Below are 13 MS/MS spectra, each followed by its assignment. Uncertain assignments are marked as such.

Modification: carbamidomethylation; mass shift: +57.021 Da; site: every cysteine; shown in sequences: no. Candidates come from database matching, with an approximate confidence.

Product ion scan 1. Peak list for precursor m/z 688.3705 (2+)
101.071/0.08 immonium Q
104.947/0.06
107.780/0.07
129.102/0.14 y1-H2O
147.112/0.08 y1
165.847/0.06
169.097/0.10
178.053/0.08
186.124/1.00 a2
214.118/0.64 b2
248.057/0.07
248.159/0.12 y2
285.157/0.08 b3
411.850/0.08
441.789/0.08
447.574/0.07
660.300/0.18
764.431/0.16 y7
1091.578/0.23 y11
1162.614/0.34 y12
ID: NVAGAQANFALATK
Match confidence: 90%
Runners-up: none
Elemental formula: C60H98N18O19
Cleavages seen: 5 of 13
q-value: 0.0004
Organism: Flavobacterium johnsoniae
Measured neutral mass: 1374.726 Da
Order taken from the database: N1-V2, G4-A7, N8-A12

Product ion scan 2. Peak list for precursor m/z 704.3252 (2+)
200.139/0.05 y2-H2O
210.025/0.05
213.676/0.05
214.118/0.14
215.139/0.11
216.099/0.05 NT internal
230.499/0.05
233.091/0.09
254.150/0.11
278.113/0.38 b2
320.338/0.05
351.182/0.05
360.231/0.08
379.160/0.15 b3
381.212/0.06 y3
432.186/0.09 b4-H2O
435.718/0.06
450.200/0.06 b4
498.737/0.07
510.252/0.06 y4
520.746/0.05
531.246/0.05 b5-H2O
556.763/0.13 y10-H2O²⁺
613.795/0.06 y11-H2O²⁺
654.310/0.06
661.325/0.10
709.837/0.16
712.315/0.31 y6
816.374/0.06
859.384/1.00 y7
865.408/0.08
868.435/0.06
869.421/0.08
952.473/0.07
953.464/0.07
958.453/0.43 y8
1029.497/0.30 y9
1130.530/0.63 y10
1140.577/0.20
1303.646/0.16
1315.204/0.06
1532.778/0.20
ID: YNTAVFSDEYAK
Match confidence: 99%
Runners-up: none
Elemental formula: C64H90N14O22
Cleavages seen: 7 of 11
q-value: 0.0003
Measured neutral mass: 1406.636 Da
Order taken from the database: Y1-N2, S7-D8, Y10-K12

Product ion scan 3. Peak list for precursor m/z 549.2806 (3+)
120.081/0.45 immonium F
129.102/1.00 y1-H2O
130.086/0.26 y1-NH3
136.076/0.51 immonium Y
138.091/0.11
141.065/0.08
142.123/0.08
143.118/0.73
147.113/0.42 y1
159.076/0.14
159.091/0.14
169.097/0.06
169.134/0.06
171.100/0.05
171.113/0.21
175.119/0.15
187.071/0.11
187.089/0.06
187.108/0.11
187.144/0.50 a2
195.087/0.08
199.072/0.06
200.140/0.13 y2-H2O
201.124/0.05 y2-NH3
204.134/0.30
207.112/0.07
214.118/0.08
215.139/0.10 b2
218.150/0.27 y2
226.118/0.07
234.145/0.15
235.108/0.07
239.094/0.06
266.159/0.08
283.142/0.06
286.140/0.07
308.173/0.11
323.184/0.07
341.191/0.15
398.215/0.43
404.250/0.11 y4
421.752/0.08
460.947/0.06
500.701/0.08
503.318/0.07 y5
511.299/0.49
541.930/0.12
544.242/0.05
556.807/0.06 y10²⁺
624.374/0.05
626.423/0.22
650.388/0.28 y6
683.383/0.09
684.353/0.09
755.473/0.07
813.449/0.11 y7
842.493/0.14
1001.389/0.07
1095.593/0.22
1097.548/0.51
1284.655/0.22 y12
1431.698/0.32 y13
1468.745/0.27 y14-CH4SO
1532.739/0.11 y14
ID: LTM[Oxidation]GDGNKYFVSVAK
Match confidence: 99%
Runners-up: none
Elemental formula: C73H116N18O23S
Cleavages seen: 10 of 14
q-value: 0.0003
Measured neutral mass: 1644.820 Da
Order taken from the database: G4-D5, G6-K8, S12-V13

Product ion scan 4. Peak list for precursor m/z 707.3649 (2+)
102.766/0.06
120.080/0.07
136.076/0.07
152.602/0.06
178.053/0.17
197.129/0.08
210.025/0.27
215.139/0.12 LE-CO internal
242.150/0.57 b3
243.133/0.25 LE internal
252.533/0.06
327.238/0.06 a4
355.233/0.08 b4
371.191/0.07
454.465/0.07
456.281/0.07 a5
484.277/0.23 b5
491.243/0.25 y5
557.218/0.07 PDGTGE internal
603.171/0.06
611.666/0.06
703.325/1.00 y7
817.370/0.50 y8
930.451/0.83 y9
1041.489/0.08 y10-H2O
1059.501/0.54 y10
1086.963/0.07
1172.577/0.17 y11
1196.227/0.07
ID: AGILEINPDGTGEK
Match confidence: 90%
Runners-up: none
Elemental formula: C60H100N16O23
Cleavages seen: 6 of 13
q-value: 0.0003
Organism: Flavobacterium johnsoniae
Measured neutral mass: 1412.715 Da
Order taken from the database: A1-I3, P8-D9, G10-K14

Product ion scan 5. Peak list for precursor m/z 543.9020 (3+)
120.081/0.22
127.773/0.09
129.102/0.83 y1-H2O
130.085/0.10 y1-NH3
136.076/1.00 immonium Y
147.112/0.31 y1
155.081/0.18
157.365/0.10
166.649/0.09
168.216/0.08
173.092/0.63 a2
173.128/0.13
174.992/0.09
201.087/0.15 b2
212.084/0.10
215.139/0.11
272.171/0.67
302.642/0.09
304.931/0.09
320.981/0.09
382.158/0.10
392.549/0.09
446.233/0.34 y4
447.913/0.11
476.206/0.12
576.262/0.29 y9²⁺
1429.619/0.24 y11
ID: AEDYHQNYYANNK
Match confidence: 90%
Runners-up: none
Elemental formula: C71H96N20O25
Cleavages seen: 4 of 12
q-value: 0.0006
Organism: Flavobacterium johnsoniae
Measured neutral mass: 1628.684 Da
Order taken from the database: A1-E2, D3-Y4, H5-Y9, A10-N12

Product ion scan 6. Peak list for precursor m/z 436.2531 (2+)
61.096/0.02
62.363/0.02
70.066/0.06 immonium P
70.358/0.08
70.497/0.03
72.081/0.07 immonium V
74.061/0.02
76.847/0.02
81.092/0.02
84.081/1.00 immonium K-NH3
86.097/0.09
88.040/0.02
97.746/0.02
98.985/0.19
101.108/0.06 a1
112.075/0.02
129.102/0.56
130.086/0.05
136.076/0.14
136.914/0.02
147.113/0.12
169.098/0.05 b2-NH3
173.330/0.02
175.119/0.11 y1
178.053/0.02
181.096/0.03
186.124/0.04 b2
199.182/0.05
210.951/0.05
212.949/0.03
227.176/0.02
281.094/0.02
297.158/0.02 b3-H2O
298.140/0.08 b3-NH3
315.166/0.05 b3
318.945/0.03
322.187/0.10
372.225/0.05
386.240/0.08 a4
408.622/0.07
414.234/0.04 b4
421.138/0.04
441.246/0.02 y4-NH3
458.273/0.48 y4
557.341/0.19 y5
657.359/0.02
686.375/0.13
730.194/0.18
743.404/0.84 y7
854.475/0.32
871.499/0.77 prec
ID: KGEVPVSR
Match confidence: 99%
Runners-up: none
Elemental formula: C37H66N12O12
Cleavages seen: 5 of 7
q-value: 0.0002
Organism: Flavobacterium johnsoniae
Measured neutral mass: 870.492 Da
Order taken from the database: P5-S7

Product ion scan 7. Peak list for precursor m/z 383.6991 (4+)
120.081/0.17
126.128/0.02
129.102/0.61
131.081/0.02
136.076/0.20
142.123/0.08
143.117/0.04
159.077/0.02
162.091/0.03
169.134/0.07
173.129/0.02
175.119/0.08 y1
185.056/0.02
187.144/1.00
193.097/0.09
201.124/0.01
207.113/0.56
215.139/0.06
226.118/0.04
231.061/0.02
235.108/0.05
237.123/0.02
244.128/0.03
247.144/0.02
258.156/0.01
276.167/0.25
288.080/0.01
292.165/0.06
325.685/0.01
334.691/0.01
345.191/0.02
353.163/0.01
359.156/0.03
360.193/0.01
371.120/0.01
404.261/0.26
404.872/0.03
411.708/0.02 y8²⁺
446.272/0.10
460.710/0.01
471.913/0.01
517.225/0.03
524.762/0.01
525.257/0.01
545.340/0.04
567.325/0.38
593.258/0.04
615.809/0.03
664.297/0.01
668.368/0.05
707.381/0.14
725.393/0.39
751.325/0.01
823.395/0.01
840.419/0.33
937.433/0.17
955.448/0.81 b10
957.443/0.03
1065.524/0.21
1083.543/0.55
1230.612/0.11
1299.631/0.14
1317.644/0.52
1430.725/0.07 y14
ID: TTILGHSMGGM[Oxidation]LAAR
Match confidence: 30%
Runners-up: TTILGHSM[Oxidation]GGMLAAR - 15%; anything else - 55%
Measured neutral mass: 1530.767 Da

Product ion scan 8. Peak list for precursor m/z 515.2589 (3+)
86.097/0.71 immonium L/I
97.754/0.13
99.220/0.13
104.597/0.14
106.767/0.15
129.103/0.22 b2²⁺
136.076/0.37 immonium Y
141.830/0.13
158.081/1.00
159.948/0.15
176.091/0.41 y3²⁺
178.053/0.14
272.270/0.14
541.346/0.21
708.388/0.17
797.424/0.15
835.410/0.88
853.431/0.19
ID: KKEIQNYM[Oxidation]AAM[Oxidation]GK
Match confidence: 60%
Runners-up: anything else - 40%
Measured neutral mass: 1542.755 Da

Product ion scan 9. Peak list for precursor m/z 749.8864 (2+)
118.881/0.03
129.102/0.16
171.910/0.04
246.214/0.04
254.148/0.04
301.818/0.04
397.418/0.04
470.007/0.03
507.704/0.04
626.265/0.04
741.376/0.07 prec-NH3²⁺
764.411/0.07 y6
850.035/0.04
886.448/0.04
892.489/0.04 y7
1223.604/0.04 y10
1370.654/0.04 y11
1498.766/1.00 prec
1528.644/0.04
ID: KFSEDKNFQLSR
Match confidence: 90%
Runners-up: none
Elemental formula: C66H103N19O21
Cleavages seen: 4 of 11
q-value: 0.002
Organism: Flavobacterium johnsoniae
Measured neutral mass: 1497.758 Da
Order taken from the database: S3-D5, N7-R12

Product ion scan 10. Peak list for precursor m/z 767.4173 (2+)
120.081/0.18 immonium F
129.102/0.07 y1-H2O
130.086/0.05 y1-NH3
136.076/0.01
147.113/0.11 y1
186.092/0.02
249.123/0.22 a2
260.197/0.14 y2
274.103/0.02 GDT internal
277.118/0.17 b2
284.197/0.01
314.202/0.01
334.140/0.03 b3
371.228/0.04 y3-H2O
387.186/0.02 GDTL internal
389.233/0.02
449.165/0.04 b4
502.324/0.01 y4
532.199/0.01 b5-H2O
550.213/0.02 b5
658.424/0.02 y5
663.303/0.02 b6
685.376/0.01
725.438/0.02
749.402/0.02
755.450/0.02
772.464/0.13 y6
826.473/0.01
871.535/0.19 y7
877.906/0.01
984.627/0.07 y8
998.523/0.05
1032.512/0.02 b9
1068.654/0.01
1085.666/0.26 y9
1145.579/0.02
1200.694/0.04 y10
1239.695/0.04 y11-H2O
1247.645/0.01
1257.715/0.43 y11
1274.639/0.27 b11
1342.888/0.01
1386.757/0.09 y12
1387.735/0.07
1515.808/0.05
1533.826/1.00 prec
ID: FEGDTLVNRIELK
Match confidence: 99%
Runners-up: none
Elemental formula: C68H112N18O22
Cleavages seen: 11 of 12
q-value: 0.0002
Organism: Aequorea victoria
Measured neutral mass: 1532.820 Da
Order taken from the database: I10-E11

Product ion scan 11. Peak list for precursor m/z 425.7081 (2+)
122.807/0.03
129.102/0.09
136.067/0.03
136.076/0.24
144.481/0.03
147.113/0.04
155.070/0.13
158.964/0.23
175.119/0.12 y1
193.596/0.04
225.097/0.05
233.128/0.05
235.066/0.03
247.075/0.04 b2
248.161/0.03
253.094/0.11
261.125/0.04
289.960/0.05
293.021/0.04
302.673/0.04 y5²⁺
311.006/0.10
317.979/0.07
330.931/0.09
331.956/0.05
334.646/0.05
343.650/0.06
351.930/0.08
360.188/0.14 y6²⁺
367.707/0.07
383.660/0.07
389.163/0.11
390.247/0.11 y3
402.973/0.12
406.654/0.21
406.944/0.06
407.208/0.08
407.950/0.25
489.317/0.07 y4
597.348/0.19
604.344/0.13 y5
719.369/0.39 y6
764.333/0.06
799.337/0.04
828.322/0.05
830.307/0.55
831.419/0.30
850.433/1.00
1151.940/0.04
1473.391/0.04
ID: MDDVSKR
Match confidence: 99%
Runners-up: none
Elemental formula: C33H59N11O13S
Cleavages seen: 5 of 6
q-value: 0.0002
Measured neutral mass: 849.402 Da
Order taken from the database: S5-K6

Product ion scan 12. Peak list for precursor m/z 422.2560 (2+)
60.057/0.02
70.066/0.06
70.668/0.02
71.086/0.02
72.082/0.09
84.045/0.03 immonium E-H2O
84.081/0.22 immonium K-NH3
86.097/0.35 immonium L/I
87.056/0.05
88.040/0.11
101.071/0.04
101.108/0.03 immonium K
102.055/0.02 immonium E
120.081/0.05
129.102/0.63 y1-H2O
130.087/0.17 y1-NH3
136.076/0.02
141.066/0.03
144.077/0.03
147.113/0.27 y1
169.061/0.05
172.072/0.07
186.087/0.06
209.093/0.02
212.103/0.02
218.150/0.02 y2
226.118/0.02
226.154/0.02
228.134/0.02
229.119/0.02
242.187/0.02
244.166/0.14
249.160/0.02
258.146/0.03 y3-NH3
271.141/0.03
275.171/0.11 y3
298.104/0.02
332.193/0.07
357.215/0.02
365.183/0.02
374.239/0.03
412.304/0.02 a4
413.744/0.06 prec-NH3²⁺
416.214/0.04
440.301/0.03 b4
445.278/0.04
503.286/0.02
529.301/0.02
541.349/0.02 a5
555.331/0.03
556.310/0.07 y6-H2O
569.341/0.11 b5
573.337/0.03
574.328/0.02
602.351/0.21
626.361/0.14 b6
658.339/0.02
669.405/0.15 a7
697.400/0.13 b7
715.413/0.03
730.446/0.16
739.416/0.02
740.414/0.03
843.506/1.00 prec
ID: RLGIEGAK
Match confidence: 99%
Runners-up: none
Elemental formula: C36H66N12O11
Cleavages seen: 4 of 7
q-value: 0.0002
Measured neutral mass: 842.497 Da
Order taken from the database: R1-I4

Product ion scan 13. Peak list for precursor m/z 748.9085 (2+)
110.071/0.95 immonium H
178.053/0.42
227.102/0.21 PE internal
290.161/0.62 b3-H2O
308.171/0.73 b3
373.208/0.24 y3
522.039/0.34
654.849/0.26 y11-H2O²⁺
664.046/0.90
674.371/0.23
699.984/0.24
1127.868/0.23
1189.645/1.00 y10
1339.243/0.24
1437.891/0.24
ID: GLHPLYTITQPEK
Match confidence: 60%
Runners-up: anything else - 40%
Measured neutral mass: 1495.802 Da

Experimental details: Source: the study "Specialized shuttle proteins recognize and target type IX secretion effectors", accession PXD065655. Sample species: Flavobacterium johnsoniae. The peptides result from digestion with trypsin. MS/MS acquired on Q Exactive Plus. Fragments with a clear isotope pattern were recalculated as singly charged ions.